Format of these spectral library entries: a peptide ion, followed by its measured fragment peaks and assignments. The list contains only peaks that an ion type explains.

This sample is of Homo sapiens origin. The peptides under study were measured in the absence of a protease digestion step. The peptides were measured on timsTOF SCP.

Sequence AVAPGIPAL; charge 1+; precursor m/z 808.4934
mass=268.167, height=5 "internal-VAP"
mass=300.194, height=27 "y3"
mass=311.210, height=7 "a4"
mass=339.207, height=9 "b4"
mass=378.211, height=4 "b5-H2O"
mass=396.227, height=18 "b5"
mass=413.274, height=3 "y4"
mass=481.314, height=44 "a6"
mass=509.310, height=100 "b6"
mass=567.352, height=92 "y6"
mass=578.365, height=4 "a7"
mass=606.365, height=4 "b7"
mass=638.388, height=34 "y7"
mass=677.399, height=9 "b8"
Reliability: 99%

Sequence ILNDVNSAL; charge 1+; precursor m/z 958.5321
mass=329.149, height=38 "internal-NDV"
mass=341.223, height=27 "b3"
mass=343.165, height=32 "internal-LND"
mass=442.232, height=64 "internal-LNDV"
mass=456.247, height=100 "b4"
mass=486.263, height=16 "y5-NH3"
mass=527.321, height=76 "a5"
mass=555.313, height=67 "b5"
mass=652.336, height=25 "b6-NH3"
mass=669.357, height=72 "b6"
mass=714.337, height=54 "y7-H2O"
mass=732.346, height=27 "y7"
mass=738.379, height=42 "b7-H2O"
mass=756.391, height=37 "b7"
mass=810.403, height=57 "b8-NH3"
mass=827.426, height=46 "b8"
mass=940.514, height=26 "parent-H2O"
Reliability: 95%

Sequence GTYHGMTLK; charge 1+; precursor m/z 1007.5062
mass=427.175, height=18 "internal-HGMT"
mass=431.206, height=23 "a4"
mass=459.200, height=40 "b4"
mass=488.227, height=12 "a5"
mass=492.283, height=13 "y4"
mass=498.210, height=10 "b5-H2O"
mass=516.226, height=37 "b5"
mass=549.307, height=100 "y5"
mass=619.263, height=28 "a6"
mass=629.254, height=11 "b6-H2O"
mass=647.266, height=64 "b6"
mass=668.364, height=11 "y6-H2O"
mass=686.365, height=61 "y6"
mass=730.301, height=44 "b7-H2O"
mass=748.311, height=90 "b7"
mass=833.391, height=27 "a8"
mass=843.385, height=30 "b8-H2O"
mass=849.437, height=13 "y7"
mass=861.392, height=38 "b8"
mass=989.488, height=43 "parent-H2O"
Reliability: 99%

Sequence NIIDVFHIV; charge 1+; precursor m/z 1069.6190
mass=285.140, height=10 "internal-FH"
mass=368.233, height=14 "y3"
mass=398.218, height=19 "internal-FHI"
mass=439.221, height=9 "b4-NH3"
mass=456.246, height=47 "b4"
mass=515.300, height=21 "y4"
mass=527.321, height=8 "a5"
mass=538.295, height=16 "b5-NH3"
mass=555.316, height=33 "b5"
mass=614.360, height=18 "y5"
mass=702.378, height=15 "b6"
mass=729.389, height=12 "y6"
mass=811.456, height=14 "a7"
mass=839.442, height=100 "b7"
mass=952.533, height=19 "b8"
mass=1051.558, height=9 "parent-H2O"
Reliability: 99%

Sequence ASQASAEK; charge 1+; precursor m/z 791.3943
mass=276.160, height=18 "y2"
mass=347.195, height=19 "y3"
mass=358.170, height=9 "b4"
mass=427.196, height=10 "b5-H2O"
mass=434.225, height=31 "y4"
mass=445.207, height=12 "b5"
mass=488.249, height=8 "a6"
mass=498.233, height=38 "b6-H2O"
mass=505.260, height=24 "y5"
mass=516.246, height=17 "b6"
mass=627.283, height=23 "b7-H2O"
mass=645.289, height=56 "b7"
mass=720.355, height=17 "y7"
mass=773.390, height=100 "parent-H2O"
Reliability: 99%